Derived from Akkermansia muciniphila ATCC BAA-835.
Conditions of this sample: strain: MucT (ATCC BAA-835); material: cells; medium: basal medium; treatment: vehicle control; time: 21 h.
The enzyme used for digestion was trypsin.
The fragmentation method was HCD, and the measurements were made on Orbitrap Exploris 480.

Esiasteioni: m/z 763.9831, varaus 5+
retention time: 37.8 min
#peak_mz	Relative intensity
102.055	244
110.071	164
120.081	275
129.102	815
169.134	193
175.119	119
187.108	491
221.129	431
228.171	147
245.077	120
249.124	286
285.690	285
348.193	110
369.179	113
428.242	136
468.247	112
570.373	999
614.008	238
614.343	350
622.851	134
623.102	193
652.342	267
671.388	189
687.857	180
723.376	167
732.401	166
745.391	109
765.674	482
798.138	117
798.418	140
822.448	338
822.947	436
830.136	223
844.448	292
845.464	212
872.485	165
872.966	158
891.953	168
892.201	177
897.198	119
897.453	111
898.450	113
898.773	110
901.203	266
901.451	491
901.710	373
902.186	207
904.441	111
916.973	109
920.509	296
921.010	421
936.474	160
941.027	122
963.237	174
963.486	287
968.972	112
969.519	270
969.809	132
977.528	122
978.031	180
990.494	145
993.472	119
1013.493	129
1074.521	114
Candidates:
  DVDNALHEVIQTWGHKTPEEAAAYVADMKQHRR, probability 60%
Observed mass: 3814.879 Da
Ions assigned: 175.119 = y1; 428.242 = y6++; 652.342 = y10++; 687.857 = y11++; 723.376 = y12++; 936.474 = y16++; 993.472 = b9; 187.108 = a2; 102.055 = immonium E; 110.071 = immonium H